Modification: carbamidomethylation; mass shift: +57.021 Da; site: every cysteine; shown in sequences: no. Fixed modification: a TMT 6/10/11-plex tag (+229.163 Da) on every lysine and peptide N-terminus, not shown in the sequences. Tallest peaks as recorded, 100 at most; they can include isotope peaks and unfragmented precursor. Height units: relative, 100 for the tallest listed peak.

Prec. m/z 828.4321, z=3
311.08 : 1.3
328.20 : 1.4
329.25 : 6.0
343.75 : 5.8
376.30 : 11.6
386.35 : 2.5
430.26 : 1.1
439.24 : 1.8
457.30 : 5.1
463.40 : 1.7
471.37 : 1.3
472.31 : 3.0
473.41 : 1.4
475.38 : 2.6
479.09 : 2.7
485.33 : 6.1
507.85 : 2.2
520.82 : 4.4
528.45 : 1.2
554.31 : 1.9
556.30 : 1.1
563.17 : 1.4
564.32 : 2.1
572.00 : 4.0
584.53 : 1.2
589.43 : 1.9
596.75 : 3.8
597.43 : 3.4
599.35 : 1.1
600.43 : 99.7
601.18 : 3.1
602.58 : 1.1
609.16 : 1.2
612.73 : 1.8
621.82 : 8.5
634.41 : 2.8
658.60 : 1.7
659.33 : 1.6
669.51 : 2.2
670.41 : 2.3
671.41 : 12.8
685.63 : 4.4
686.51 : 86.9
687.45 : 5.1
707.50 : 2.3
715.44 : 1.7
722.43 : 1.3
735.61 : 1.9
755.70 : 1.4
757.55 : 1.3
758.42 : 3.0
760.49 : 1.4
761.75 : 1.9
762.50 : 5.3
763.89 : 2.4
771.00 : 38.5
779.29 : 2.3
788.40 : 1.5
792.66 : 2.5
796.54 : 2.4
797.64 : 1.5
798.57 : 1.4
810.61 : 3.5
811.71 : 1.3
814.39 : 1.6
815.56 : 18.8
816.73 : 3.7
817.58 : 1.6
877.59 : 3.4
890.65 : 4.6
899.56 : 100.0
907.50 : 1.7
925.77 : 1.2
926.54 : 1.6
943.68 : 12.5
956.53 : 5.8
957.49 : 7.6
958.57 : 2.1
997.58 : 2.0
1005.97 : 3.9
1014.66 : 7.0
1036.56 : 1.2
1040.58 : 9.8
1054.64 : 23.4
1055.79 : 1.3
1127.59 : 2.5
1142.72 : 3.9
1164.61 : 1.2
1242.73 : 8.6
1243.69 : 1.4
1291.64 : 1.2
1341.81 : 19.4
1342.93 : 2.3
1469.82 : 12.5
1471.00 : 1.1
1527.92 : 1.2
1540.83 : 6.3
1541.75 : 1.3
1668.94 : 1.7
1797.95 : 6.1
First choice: QLYQDYSDVQAQEPNVK
Estimated probability: 99%
Close rivals: none in contention
PTMs: only the fixed ones
Precursor error: -0.0 ppm
Bond coverage: 13 of 16
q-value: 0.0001
Protein: Centromere protein U (CENPU, Q71F23)
Observed mass: 2482.274 Da
Order not shown by the fragments: Q1-Y3, P14-N15
Explained peaks: {"343.75": "y4 2+", "376.30": "y1", "472.31": "y6 2+", "475.38": "y2", "507.85": "y7 2+", "572.00": "y8 2+", "621.82": "b8 2+ or y9 2+", "634.41": "b3", "669.51": "y4-NH3", "671.41": "b9 2+", "686.51": "y4", "687.45": "y4 M+1", "762.50": "b4", "771.00": "b11 2+", "815.56": "y5", "816.73": "y5 M+1", "877.59": "b5", "890.65": "b13-H2O 2+", "899.56": "b13 2+", "943.68": "y6", "1014.66": "y7", "1040.58": "b6", "1054.64": "b16 2+ or y16-H2O 2+", "1127.59": "b7", "1142.72": "y8", "1242.73": "b8", "1243.69": "b8 M+1", "1341.81": "b9", "1342.93": "b9 M+1", "1469.82": "b10", "1471.00": "b10 M+1", "1540.83": "b11", "1541.75": "b11 M+1", "1797.95": "b13"}

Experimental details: Source species: Homo sapiens. Sample conditions: run type: fraction series; strain: Jurkat; material: cells; health: T-cell acute lymphoblastic leukemia cell line; time: 4 hours; tmt channels: vehicle (DMSO) x3, ALV1 1 µM, ALV2 1 µM; fraction: 17. Digestion protease: trypsin. The measurements used Orbitrap Fusion Lumos as the mass spectrometer and CID for fragmentation. MS2 resolution: low (0.5 m/z tolerance).